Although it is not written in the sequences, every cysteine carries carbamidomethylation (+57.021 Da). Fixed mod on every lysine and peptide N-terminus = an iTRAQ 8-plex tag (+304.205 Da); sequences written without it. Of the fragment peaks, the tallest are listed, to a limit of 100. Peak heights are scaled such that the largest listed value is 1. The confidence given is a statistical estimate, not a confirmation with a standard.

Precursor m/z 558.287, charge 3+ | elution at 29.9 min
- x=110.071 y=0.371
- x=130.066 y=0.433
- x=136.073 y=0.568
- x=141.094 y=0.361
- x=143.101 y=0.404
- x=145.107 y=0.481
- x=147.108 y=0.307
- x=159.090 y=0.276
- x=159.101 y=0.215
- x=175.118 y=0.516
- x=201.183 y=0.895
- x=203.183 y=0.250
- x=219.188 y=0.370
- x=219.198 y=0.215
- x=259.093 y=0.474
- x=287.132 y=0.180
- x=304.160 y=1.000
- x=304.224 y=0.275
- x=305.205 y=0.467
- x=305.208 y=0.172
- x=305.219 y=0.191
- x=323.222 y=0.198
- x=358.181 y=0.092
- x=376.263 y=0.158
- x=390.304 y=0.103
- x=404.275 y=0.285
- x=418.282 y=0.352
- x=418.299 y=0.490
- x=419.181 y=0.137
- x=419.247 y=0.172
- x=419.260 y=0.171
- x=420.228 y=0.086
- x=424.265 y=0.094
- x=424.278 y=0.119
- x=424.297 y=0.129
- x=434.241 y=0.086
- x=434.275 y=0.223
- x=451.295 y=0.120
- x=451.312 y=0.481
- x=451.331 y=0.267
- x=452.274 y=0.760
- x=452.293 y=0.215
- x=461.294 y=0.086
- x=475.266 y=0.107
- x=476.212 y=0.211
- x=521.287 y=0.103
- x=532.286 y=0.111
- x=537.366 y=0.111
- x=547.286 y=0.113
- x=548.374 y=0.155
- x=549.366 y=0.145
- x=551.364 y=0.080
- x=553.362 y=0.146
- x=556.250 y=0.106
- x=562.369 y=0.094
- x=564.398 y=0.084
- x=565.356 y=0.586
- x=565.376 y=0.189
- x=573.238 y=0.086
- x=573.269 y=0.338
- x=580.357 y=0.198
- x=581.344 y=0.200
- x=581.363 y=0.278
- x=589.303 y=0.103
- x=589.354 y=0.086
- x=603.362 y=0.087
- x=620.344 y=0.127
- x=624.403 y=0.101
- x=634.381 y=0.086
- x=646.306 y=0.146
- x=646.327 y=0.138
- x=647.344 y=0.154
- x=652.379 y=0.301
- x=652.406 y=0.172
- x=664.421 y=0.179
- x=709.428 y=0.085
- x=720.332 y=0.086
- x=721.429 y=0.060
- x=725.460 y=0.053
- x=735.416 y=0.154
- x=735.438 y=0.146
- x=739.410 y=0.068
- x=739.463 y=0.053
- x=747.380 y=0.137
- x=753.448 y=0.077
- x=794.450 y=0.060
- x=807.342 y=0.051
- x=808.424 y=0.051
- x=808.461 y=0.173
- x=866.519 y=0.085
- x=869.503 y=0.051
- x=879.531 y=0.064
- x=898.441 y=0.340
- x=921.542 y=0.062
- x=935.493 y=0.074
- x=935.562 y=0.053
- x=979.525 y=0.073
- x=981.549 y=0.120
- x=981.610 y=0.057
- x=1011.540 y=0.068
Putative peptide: FLVSDSFPGN[Deamidated]ER (very high)
Modifications: deamidation on N10; Elemental formula: C68[13C]7H113N18[15N]O24; Theoretical neutral mass: 1671.8411 Da; Intensity explained: 22%; Backbone bonds with an ion: 10 of 11; Precursor neutral mass: 1671.839 Da; Order not fixed by the main ion series: S4-D5
Peak labels: y1 175.118, y5++ 287.132, y2 304.160, whole tag 305.208, y3 419.181, a1 424.278, b1 452.274, y4 476.212, a2 537.366, b2 565.356, y5 573.269, b3 664.421, y6 720.332, y7 807.342, b6-H2O 935.493

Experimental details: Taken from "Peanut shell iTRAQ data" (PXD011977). Species sampled: Arachis hypogaea. Experimental condition: run type: fraction series; material: shell; extract: high-pH reversed-phase peptide fraction; itraq channels: mixed treatment conditions. The proteins were cleaved with trypsin. The experiment used TripleTOF 5600 as its mass spectrometer.